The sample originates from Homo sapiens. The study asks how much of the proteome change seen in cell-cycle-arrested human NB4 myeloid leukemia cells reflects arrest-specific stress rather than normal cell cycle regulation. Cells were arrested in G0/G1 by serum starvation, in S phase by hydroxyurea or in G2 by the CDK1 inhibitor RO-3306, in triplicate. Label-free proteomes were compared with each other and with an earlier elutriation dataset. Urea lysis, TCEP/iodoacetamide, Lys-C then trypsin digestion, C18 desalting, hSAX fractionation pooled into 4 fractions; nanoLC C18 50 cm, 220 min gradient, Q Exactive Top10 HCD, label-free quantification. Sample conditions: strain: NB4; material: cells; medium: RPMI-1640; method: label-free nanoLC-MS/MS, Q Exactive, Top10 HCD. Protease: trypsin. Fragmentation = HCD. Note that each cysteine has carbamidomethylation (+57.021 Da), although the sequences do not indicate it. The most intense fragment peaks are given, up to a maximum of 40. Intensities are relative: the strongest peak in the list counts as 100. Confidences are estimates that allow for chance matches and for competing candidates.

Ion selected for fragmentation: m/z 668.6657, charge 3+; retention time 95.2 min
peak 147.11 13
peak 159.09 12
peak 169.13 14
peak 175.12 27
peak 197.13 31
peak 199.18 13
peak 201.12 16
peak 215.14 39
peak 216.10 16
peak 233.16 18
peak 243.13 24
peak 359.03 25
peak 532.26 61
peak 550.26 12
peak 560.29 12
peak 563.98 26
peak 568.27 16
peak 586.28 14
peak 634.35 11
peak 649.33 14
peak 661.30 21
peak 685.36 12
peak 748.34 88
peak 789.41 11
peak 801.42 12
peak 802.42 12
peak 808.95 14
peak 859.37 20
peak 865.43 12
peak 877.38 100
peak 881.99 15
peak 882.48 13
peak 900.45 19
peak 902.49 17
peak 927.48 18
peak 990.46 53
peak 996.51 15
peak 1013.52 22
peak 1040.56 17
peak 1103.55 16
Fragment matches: 877.38 (y7), 748.34 (y6), 532.26 (y4), 990.46 (y8), 215.14 (a2), 175.12 (y1), 243.13 (b2), 1013.52 (b9), 661.30 (y5), 859.37 (y7-H2O), 900.45 (b8), 1103.55 (y9), 568.27 (b5-H2O), 216.10 (internal NT), 201.12 (internal TV), 996.51 (b9-NH3), 586.28 (b5), 159.09 (immonium W), 685.36 (b6)
Candidate peptides:
* ELQNTVSQLLESEGWNR via the M+1 peak (prob. 90%)
Bonds covered: 10 of 16
Organism: Homo sapiens
Neutral mass: 2002.975 Da (M+1 peak)